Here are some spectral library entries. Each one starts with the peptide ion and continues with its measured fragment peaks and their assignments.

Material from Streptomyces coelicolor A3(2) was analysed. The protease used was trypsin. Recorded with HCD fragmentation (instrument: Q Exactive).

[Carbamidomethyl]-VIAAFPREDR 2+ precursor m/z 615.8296
112.086	4 R-NH3 immonium
115.086	3
116.070	3
118.031	2
120.080	6 F immonium
129.101	100 a1
130.096	1
155.117	2
158.091	3 y1-NH3
175.118	30 y1
178.052	2
185.127	2 internal IA
197.164	7
200.137	4
212.137	3
225.158	2
237.133	4
242.159	1
242.184	44 a2
256.164	2 internal IAA
270.179	14 b2
273.117	2 y2-NH3
290.143	15 y2
296.195	2
336.672	2 y5 2+
341.215	12 b3
366.176	2
401.173	2 y3-H2O
410.206	2 y6 2+
412.254	4 b4
419.184	2 y3
481.200	2
498.226	4 internal PRED
537.782	2 y9 2+
593.318	3
612.305	2
629.392	1
638.284	1
654.323	3 y5-H2O
655.310	7 y5-NH3
672.345	2
716.329	3
759.393	3
787.367	11
801.400	2 y6-H2O
802.380	3 y6-NH3
805.377	3
812.467	2 b7
830.409	2
872.428	2 y7-H2O
873.414	5 y7-NH3
900.454	4
901.445	7
913.516	6 a8
919.450	4
927.436	2
941.516	4 b8
943.466	7 y8-H2O
944.453	16 y8-NH3
961.476	3 y8
984.551	3
1014.528	2
1056.537	10 b9
1074.557	5 y9
Confidence: 0.90